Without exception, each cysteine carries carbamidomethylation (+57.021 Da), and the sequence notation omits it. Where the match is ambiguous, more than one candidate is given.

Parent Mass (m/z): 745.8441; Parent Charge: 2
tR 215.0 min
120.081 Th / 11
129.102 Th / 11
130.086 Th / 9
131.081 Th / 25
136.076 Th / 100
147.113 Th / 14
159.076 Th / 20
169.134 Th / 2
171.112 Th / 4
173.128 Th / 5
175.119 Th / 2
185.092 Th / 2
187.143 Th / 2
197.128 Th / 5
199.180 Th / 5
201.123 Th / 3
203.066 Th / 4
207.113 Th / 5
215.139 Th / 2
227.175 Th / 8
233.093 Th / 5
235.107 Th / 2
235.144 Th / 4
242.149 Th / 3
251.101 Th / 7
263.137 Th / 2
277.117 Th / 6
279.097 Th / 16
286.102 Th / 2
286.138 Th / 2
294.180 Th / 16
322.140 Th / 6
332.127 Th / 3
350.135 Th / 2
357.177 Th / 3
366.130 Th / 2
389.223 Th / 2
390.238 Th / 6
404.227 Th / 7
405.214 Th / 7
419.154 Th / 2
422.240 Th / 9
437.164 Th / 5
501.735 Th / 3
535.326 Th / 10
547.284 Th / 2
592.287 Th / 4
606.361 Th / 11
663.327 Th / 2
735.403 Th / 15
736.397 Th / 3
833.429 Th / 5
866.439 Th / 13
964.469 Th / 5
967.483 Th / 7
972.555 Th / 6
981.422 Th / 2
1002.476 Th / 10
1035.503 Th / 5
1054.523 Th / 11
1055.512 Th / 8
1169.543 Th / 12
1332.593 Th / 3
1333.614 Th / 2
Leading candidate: SAYDSTMEALQFK
Estimated confidence: 0.99
Runners-up: none in contention
Modified residues: none
Precursor mass error: -1.5 ppm
Bonds covered: 11 of 12
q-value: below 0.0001
Measured neutral mass: 1489.674 Da
Order not shown by the fragments: S1-A2
Ions assigned:
immonium F	120.081
y1-H2O	129.102
y1-NH3	130.086
a2	131.081
immonium Y	136.076
y1	147.113
b2	159.076
internal DS	203.066
internal AY-CO	207.113
internal AY	235.107
internal LQ	242.149
internal YD-CO	251.101
internal YD	279.097
y2	294.180
b3	322.140
internal MEA	332.127
internal AYD	350.135
internal YDS	366.130
y3-H2O	404.227
y3-NH3	405.214
b4-H2O	419.154
y3	422.240
b4	437.164
y4	535.326
y5	606.361
y6	735.403
y7	866.439
y8	967.483
y9	1054.523
y10	1169.543

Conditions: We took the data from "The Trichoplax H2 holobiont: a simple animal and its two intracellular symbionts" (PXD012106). The analysed material came from Trichoplax sp. H2. The sample: material: whole animals. Proteins were proteolysed with trypsin. The instrument was Q Exactive, and the fragmentation method was HCD.